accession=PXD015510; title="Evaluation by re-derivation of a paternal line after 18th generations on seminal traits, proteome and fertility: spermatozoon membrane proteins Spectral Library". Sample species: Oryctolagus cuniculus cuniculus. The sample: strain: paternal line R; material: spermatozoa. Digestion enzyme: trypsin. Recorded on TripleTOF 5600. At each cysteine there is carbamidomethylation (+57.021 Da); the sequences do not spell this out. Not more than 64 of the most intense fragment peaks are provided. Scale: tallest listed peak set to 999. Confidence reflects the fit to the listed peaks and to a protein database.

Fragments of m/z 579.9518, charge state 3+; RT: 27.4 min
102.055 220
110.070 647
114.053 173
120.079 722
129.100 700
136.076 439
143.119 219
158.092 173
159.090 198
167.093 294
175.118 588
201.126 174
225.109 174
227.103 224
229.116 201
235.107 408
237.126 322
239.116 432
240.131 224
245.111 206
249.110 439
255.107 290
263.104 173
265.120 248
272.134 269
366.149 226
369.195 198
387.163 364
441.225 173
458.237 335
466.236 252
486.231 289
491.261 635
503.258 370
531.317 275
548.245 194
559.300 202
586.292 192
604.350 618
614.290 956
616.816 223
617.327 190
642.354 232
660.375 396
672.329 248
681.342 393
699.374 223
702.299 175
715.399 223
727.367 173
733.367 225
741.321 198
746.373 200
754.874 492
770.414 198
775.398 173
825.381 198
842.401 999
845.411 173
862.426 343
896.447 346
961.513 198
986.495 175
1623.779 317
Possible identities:
* DRDVQLDYELNTTR	99%
Chemical formula: C72H116N22O28
Share of listed intensity explained: 39%
Cleavages seen: 9 of 13
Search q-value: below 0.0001
Source protein: Mitochondria-eating protein (SPATA18, A0A5F9CAY1)
Location: 118-131
Species: Oryctolagus cuniculus
Measured neutral mass: 1736.834 Da
Stretches of unproven order: D1-R2, Y8-E9, N11-T13
Matched peaks:
imm. E 102.055
imm. Y 136.076
y1-17 158.092
y1 175.118
b4-17(2+) 235.107
y4-18(2+) 237.126
b2-17 255.107
b2 272.134
b3 387.163
a4 458.237
b4 486.231
y4 491.261
a5 586.292
y5 604.350
b5 614.290
b6 727.367
b7-17 825.381
b7 842.401
y7 896.447